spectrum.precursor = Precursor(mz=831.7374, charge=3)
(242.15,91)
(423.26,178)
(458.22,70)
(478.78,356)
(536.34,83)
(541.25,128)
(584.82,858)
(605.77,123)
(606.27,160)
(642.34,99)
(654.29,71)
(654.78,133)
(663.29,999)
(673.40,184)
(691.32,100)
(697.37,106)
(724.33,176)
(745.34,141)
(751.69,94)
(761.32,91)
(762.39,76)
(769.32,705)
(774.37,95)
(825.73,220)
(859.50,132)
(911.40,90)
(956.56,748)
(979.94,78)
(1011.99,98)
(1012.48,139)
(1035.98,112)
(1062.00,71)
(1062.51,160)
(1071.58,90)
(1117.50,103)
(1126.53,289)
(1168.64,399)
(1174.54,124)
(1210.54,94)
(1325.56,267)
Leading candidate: no peptide assigned
Observed mass: 2492.190 Da

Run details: organism=Adineta vaga. Experimental condition: material: whole animal soluble protein extract. The digesting enzyme was trypsin. For these measurements the instrument was timsTOF Pro.